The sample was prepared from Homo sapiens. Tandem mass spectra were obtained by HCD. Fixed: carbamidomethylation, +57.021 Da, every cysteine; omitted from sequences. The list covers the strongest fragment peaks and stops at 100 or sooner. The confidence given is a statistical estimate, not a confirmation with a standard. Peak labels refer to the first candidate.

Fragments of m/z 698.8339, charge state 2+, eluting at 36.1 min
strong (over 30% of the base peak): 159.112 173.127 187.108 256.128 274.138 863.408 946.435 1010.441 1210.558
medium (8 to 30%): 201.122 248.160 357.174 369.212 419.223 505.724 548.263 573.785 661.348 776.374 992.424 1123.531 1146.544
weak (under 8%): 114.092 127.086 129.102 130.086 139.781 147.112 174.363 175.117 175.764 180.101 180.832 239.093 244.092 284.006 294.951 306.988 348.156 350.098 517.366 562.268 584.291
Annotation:
- 147.112: y1 +K
- 248.160: y2 +T
- 419.223: y4 +GN
- 548.263: y5 +E
- 661.348: y6 +L
- 776.374: y7 +D
- 863.408: y8 +S
- 1010.441: y9 +M(ox)
- 505.724: y9²⁺
- 1123.531: y10 +L
- 562.268: y10²⁺
- 1210.558: y11 +S
- 187.108: b2 +SV
- 274.138: b3 +S
- 129.102: y1-H2O
- 130.086: y1-NH3
- 992.424: y9-H2O
- 256.128: b3-H2O
- 369.212: b4-H2O
- 159.112: a2
- 173.127: int. SL-CO
- 201.122: int. SL
- 348.156: int. SLM(ox)
- 350.098: int. M(ox)SD
Ranking:
  SVSLM(ox)SDLEGNTK (99%)
Calculated monoisotopic mass: 1395.6552 Da | Organism: Homo sapiens